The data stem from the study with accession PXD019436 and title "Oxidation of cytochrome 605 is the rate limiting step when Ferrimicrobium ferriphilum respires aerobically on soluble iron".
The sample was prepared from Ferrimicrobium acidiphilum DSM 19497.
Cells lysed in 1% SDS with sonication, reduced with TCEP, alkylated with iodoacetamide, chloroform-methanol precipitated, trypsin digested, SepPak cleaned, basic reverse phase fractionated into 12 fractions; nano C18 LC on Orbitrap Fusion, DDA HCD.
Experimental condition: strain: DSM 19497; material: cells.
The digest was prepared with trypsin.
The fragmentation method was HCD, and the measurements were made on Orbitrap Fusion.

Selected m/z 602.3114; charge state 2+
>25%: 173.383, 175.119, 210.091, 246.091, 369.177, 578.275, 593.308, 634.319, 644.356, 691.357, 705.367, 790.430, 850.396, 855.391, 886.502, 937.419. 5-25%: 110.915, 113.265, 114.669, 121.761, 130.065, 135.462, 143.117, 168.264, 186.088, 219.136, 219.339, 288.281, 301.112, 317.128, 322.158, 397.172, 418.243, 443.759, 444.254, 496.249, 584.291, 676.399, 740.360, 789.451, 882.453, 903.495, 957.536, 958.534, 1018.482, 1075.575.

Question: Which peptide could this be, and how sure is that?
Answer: {"QGDIVLC[+57.0215]GVSR": "confident"}

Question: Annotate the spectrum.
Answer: 175.119 [y1] | 186.088 [b2] | 301.112 [b3] | 317.128 [int. C[+57.0215]GV] | 397.172 [b4-NH3] | 418.243 [y4] | 496.249 [b5-NH3] | 578.275 [y5] | 593.308 [parent-H2O++] | 691.357 [y6] | 790.430 [y7] | 903.495 [y8] | 1075.575 [y10]

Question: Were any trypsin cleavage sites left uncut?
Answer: Missed cleavages: none.

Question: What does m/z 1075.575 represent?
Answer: m/z 1075.575 is due to y10, that is, the last 10 residues (GDIVLCGVSR), charge 1+.